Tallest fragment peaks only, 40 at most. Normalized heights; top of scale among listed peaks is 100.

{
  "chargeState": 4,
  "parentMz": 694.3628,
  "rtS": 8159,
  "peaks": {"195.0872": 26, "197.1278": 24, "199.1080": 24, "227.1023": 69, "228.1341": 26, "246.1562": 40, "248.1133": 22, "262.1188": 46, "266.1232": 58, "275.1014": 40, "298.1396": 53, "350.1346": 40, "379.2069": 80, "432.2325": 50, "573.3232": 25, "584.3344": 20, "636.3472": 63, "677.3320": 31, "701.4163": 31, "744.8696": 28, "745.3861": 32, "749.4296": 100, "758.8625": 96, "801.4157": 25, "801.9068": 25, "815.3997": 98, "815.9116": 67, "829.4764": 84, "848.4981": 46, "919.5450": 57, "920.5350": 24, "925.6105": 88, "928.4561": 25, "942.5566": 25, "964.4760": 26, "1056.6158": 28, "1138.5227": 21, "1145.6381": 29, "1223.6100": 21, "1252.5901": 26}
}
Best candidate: HGALPVTGYRDEGYLPEAVLNYLAR (0.90)
Modified residues: none; Calculated monoisotopic mass: 2773.4188 Da; Precursor mass error: +1.2 ppm; Bond coverage: 11 of 24; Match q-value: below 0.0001; Organism: Cupriavidus metallidurans; Observed mass: 2773.422 Da; Residues the ladder does not order: H1-G2, P5-G13, P16-E17, N21-L23, A24-R25
Fragment matches: b2 195.09, int(PV) 197.13, int(PE-CO) 199.11, int(PE) 227.10, int(LN) 228.13, y2 246.16, b3-H2O 248.11, b3 266.12, int(PEA) 298.14, int(EGY) 350.13, b4 379.21, y10 2+ 573.32, y5 636.35, b13 2+ 677.33, y6 749.43, b14 2+ 758.86, b15 2+ 815.40, y7 848.50, y8 919.55, b17 2+ 928.46, y10 1145.64

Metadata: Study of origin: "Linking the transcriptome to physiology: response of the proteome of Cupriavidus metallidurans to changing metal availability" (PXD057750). The sample analysed here came from Cupriavidus metallidurans CH34. Experimental condition: medium: Tris-buffered mineral salt medium with sodium gluconate. Peptides were produced with trypsin as the protease. The measurements used Orbitrap Exploris 480 as the mass spectrometer and HCD for fragmentation.